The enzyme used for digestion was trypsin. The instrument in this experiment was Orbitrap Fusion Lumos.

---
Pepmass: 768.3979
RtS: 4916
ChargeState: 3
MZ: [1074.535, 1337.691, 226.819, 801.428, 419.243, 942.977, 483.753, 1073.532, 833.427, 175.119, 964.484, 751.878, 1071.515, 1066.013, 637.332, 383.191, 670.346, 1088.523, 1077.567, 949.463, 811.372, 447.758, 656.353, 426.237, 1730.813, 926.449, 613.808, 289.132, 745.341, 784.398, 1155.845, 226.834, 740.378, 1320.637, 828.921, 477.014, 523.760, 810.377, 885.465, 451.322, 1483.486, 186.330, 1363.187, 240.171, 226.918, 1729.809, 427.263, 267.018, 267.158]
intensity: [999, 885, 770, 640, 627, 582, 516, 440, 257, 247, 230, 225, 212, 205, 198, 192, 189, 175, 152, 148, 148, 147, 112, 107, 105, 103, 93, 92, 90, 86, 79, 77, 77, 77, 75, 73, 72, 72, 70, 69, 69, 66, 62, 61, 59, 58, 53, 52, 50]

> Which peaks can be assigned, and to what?
175.119 -> y1, 419.243 -> y3, 801.428 -> y7, 964.484 -> y8, 1077.567 -> y9, 1337.691 -> y11, 833.427 -> y14²⁺, 926.449 -> y16²⁺, 426.237 -> b5²⁺, 483.753 -> b6²⁺, 613.808 -> b8²⁺, 670.346 -> b9²⁺, 751.878 -> b10²⁺, 828.921 -> b12²⁺, 885.465 -> b13²⁺, 942.977 -> b14²⁺, 289.132 -> y2-NH3, 784.398 -> y7-NH3, 949.463 -> b6-NH3, 523.760 -> b7-NH3²⁺, 383.191 -> internal PGLD

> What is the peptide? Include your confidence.
- [TMTpro]-FGEGRDPYLYPGLDIMR: almost certain, 99%

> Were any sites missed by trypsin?
The enzyme failed to cut after R5, giving a count of 1.

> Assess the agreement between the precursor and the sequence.
Using the theoretical m/z of 768.3986, one obtains an error of -1.0 ppm.

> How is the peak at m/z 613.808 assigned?
The peak at m/z 613.808 is assigned to b8²⁺, which represents the first 8 residues (FGEGRDPY), charge 2+.